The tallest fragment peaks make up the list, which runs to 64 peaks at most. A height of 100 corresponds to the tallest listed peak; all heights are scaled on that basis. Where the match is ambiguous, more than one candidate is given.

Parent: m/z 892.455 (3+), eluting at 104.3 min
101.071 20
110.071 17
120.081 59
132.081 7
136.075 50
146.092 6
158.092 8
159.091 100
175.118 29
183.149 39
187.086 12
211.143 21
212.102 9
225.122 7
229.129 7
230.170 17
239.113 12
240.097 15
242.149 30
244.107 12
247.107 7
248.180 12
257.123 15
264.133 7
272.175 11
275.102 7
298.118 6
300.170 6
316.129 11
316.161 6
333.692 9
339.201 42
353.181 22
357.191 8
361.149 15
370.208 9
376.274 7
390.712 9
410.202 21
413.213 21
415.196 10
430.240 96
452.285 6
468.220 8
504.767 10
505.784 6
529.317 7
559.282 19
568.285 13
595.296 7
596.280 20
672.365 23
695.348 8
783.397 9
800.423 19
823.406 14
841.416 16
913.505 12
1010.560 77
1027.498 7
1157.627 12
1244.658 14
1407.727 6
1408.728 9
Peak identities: 175.118 -> y1+ +R, 430.240 -> y4+ +PSA, 559.282 -> y5+ +E, 672.365 -> y6+ +L, 800.423 -> y7+ +Q, 913.505 -> y8+ +L, 1010.560 -> y9+ +P, 505.784 -> y9++, 1157.627 -> y10+ +F, 1244.658 -> y11+ +S, 1407.727 -> y12+ +Y, 257.123 -> b2+ +QQ, 370.208 -> b3+ +L, 841.416 -> b7+, 1027.498 -> b8+ +W, 158.092 -> y1-NH3+, 316.161 -> y3-NH3+, 413.213 -> y4-NH3+, 783.397 -> y7-NH3+, 239.113 -> b2-H2O+, 240.097 -> b2-NH3+, 353.181 -> b3-NH3+, 410.202 -> b4-NH3+, 595.296 -> b5-H2O+, 596.280 -> b5-NH3+, 695.348 -> b6-NH3+, 823.406 -> b7-H2O+, 101.071 -> a1+, 229.129 -> a2+, 183.149 -> internal PL-CO, 211.143 -> internal PL, 242.149 -> internal QL, 244.107 -> internal GW, 272.175 -> internal WL-CO, 298.118 -> internal EW-H2O, 300.170 -> internal WL, 316.129 -> internal EW, 339.201 -> internal PLQ, 357.191 -> internal LGW, 415.196 -> internal WVE, 452.285 -> internal PLQL, 120.081 -> imm. F, 136.075 -> imm. Y, 159.091 -> imm. W, 1408.728 -> y12+ 13C
Call: QQLGWVEWLQYSFPLQLEPSAR (confidence 99%)
Modified residues: none
Calculated mass: 2674.3544 Da
Intensity explained: 84%
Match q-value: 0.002

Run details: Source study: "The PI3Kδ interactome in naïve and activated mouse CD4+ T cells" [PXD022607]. The sample derives from Mus musculus. Experimental condition: material: CD4+ T cell blasts; extract: streptavidin affinity purification; mixed: p110δ-AviTag vs control pull-down, unstimulated vs TCR-stimulated. Digestion of the proteins employed trypsin. For these measurements the instrument was Q Exactive Plus and fragmentation was done by HCD.